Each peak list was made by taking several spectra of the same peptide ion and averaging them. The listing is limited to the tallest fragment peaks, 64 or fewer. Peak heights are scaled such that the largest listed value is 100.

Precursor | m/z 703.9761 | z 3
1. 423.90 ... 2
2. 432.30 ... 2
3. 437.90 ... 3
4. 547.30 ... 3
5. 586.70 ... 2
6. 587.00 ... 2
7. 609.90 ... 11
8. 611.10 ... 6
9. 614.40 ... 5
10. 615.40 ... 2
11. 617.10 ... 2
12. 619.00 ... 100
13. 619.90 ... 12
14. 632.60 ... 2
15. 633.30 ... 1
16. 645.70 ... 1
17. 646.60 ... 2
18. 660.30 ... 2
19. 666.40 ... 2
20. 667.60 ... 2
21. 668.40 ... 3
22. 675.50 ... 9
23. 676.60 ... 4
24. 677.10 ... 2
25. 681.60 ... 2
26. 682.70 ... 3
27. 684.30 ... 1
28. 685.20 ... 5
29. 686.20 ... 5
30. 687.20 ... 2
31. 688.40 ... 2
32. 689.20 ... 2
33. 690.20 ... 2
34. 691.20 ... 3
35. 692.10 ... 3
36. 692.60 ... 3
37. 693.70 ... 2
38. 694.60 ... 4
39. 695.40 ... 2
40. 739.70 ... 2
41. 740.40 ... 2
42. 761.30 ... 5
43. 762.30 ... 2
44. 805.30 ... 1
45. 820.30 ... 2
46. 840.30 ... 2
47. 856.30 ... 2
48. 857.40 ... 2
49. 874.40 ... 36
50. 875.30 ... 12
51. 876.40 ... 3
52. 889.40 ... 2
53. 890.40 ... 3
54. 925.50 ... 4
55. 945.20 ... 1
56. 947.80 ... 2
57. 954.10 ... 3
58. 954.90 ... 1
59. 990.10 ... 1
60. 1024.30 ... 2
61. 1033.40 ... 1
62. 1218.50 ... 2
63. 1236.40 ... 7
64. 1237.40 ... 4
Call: MEKDEQIPDGM(ox)C(cam)IDVEGK [99%]
Molecular formula: C85H140N22O34S3; Monoisotopic mass: 2108.9064 Da; Share of listed intensity explained: 63%; Protein match: Regucalcin (Rgn, Q03336); Species: Rattus norvegicus; Residues the ladder does not order: M1-E2, K3-Q6, P8-M11, C12-I13, D14-E16, G17-K18
Matched peaks: y5+ at 547.30, y7+ at 820.30, y11+ at 1236.40, y11++ at 619.00, y12++ at 675.50, y16++ at 925.50, b6+ at 761.30, b7+ at 874.40, b7++ at 437.90, b16++ at 954.10, y11-H2O++ at 609.90, b7-H2O+ at 856.30, b6+ M+1 at 762.30, b7+ M+1 at 875.30, y11+ M+1 at 1237.40

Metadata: The sample originates from Rattus norvegicus. Ions fragmented via CID. MS2 resolution: low (0.5 m/z tolerance).